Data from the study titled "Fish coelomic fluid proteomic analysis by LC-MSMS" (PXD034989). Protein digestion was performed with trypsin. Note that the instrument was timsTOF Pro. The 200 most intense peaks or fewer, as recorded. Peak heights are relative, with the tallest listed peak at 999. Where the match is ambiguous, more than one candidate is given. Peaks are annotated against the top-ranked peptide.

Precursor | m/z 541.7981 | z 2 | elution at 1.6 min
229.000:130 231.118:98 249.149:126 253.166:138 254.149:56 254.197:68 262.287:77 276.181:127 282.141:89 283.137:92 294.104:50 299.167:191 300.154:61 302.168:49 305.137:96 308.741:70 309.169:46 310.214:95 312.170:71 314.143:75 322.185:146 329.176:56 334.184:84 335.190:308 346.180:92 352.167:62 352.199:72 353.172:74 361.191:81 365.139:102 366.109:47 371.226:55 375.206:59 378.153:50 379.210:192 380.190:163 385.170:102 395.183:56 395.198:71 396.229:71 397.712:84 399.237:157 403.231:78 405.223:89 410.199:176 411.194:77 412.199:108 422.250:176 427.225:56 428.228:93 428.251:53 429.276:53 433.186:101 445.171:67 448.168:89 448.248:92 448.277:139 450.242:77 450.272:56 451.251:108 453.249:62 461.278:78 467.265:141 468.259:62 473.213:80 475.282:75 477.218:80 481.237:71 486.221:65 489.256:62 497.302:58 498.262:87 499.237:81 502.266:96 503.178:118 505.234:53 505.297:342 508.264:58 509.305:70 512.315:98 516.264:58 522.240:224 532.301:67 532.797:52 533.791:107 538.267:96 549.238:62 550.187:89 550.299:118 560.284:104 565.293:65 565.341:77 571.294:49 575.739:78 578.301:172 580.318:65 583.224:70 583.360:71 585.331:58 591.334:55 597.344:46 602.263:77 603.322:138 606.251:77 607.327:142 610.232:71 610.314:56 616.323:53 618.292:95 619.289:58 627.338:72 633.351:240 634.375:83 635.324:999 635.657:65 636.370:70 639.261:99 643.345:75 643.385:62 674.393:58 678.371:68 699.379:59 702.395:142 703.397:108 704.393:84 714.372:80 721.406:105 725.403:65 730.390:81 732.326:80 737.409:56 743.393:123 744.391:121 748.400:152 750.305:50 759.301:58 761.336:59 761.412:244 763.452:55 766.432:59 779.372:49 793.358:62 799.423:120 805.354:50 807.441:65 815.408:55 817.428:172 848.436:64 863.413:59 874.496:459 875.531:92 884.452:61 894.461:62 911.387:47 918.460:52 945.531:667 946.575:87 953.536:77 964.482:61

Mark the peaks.
b7 (635.32), y10 (945.53), y9 (874.50), y5 (505.30), y3 (335.19), y8 (761.41), y6 (633.35), b4 (379.21), int. QGI (299.17), a5 (422.25), b6 (578.30), b9-H2O (817.43), b8 (748.40), b3 (322.19), a7 (607.33), y4 (448.28), y8-H2O (743.39), b6-H2O (560.28), b7-NH3 (618.29), b4-H2O (361.19), b8-H2O (730.39), b5 (450.24), int. GAQG (314.14), y6-NH3 (616.32), b10-H2O (918.46), int. IST (302.17)

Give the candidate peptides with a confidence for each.
1. HALGAQGISTK [99%]

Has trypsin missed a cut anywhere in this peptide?
No missed sites.